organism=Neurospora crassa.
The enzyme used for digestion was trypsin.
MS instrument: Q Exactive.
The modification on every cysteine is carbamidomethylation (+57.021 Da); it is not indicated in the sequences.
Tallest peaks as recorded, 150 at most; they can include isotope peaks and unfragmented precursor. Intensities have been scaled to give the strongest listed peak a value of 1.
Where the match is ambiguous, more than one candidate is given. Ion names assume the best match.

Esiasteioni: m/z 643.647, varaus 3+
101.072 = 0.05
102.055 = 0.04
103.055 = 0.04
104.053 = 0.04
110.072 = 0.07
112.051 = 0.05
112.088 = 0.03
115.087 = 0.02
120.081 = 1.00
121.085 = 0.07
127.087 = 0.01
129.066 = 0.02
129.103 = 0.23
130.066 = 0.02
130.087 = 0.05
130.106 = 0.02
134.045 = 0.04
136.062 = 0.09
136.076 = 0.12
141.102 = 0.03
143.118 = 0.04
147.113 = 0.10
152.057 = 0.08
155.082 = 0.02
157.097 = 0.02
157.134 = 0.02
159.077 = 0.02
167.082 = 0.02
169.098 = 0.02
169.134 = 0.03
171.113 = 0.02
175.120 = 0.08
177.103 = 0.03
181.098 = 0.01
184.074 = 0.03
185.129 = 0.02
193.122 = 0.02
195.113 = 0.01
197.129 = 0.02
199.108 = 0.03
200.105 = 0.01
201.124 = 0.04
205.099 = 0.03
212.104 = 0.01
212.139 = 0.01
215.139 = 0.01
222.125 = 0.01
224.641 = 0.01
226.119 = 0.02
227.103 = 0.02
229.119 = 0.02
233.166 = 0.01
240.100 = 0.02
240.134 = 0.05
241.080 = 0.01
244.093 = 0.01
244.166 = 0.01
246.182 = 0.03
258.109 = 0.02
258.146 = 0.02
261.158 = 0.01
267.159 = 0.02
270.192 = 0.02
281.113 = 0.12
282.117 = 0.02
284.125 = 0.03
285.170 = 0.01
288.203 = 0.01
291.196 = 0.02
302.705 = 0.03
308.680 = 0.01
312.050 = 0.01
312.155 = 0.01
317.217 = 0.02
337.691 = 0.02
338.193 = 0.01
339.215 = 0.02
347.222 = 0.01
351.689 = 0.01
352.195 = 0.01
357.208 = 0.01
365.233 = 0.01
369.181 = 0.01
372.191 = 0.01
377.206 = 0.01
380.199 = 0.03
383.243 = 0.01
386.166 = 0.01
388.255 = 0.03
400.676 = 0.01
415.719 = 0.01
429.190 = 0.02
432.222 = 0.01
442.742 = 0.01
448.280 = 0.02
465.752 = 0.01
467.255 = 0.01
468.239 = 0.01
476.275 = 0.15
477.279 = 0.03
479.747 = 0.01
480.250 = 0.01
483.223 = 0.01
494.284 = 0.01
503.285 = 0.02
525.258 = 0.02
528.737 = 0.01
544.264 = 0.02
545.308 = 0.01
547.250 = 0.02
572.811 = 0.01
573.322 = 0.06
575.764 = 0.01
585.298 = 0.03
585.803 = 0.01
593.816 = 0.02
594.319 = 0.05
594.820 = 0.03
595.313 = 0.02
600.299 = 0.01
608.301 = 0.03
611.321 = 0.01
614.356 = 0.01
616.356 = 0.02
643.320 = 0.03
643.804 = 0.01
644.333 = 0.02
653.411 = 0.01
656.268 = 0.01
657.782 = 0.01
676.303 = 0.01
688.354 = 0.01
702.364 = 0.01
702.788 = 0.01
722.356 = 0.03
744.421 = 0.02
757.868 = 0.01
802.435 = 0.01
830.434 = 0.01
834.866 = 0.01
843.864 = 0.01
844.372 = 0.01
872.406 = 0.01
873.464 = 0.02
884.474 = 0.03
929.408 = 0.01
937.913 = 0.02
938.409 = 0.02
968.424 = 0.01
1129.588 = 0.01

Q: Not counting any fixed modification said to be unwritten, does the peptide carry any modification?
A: Affirmative: phosphorylation on S3.

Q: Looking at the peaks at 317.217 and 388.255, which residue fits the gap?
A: Taking the difference yields 71.038, in agreement with alanine (A), residue mass 71.037.

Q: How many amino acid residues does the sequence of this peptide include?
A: The peptide is 17 residues long.

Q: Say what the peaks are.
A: y1 at 147.113, y2 at 246.182, y3 at 317.217, y4 at 388.255, y5 at 503.285, y6 at 616.356, y7 at 744.421, y8 at 873.464, y11 at 1129.588, b2 at 270.192, b6^2 at 400.676, b7^2 at 429.190, b9^2 at 528.737, y1-H2O at 129.103, y1-NH3 at 130.087, b2-NH3^2 at 127.087, b3-H3PO4 at 339.215, b4-H3PO4 at 476.275, b5-H3PO4 at 573.322, b6-H3PO4 at 702.364, b6-H3PO4^2 at 351.689, b7-H3PO4^2 at 380.199, b8-H3PO4 at 830.434, b8-H3PO4^2 at 415.719, b9-H3PO4^2 at 479.747, b10-H3PO4^2 at 544.264, b11-H3PO4^2 at 608.301, b13-H3PO4^2 at 722.356, b14-H3PO4^2 at 757.868, immonium Q at 101.072, immonium E at 102.055, immonium H at 110.072, immonium R-NH3 at 112.088, y1-H2O isotope at 130.106, b4-H3PO4 isotope at 477.279

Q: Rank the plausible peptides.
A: RLS[+79.9663]HPEGAQEQIDAAVK
Match probability: 99%